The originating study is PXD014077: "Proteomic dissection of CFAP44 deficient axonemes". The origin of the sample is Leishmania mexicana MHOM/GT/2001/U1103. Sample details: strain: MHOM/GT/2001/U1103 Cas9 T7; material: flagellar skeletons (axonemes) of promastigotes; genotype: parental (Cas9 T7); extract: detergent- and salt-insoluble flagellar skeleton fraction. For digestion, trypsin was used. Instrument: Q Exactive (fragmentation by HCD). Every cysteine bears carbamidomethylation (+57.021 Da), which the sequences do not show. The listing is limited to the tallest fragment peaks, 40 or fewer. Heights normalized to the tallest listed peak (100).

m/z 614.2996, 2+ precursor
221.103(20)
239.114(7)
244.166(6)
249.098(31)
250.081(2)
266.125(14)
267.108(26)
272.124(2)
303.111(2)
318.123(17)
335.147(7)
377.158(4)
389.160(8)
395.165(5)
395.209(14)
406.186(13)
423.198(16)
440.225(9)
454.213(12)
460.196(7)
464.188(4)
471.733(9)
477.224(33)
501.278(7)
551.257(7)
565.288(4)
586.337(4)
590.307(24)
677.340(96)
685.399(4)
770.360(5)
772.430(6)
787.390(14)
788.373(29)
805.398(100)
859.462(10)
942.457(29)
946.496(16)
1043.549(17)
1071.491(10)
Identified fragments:
y2	335.15
y3	406.19
y4	477.22
y5	590.31
y6	677.34
y7	805.40
y8	942.46
y8²⁺	471.73
y9	1071.49
b4	423.20
b5	551.26
y2-NH3	318.12
y3-NH3	389.16
y4-NH3	460.20
y7-H2O	787.39
y7-NH3	788.37
internal-EH-CO	239.11
internal-EH-H2O	249.10
internal-HQ	266.13
internal-EH	267.11
internal-AAC	303.11
internal-EHQ-H2O	377.16
internal-EHQ	395.17
Top hit: GVEHQSIAACR
Confidence: very strong, 99%
PTMs: only the fixed ones
Molecular formula: C49H82N18O17S
Calculated monoisotopic mass: 1226.5826 Da
Error: +1.7 ppm
Explained intensity: 78%
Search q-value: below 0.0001
From protein: TOG domain-containing protein (LMXM_18_0820, E9ARL9)
Residues: 762-772